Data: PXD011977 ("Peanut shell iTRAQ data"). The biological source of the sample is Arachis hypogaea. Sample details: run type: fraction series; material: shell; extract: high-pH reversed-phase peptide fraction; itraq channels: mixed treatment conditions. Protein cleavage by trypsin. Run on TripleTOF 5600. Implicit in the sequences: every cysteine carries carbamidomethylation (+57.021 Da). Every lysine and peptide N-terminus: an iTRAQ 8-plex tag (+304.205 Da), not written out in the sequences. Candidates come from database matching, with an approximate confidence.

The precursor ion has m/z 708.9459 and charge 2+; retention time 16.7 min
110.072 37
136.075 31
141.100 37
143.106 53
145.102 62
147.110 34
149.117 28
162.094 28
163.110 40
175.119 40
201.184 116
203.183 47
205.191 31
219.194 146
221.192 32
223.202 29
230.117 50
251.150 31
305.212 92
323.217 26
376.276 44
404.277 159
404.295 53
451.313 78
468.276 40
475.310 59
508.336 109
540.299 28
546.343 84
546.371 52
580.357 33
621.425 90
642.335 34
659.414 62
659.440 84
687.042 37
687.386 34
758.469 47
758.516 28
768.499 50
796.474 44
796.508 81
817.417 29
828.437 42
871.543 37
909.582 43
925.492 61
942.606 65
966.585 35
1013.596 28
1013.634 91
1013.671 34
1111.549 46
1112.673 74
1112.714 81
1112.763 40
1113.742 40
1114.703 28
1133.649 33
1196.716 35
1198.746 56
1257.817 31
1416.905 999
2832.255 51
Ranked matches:
1. VAALHLGK (almost certain, 99%)
Mods: only the fixed ones
Theoretical neutral mass: 1415.9074 Da
Error: -21.3 ppm
Backbone bonds with an ion: 7 of 7
Species: Arachis hypogaea
Measured neutral mass: 1415.877 Da
Residues the ladder does not order: none
Annotation: 110.072 [imm(H)], 305.212 [cleaved tag], 404.277 [b(1)], 451.313 [y(1)], 475.310 [b(2)], 508.336 [y(2)], 546.343 [b(3)], 621.425 [y(3)], 659.440 [b(4)], 758.469 [y(4)], 768.499 [a(5)], 796.508 [b(5)], 871.543 [y(5)], 909.582 [b(6)], 942.606 [y(6)], 966.585 [b(7)], 1013.634 [y(7)], 1416.905 [precursor]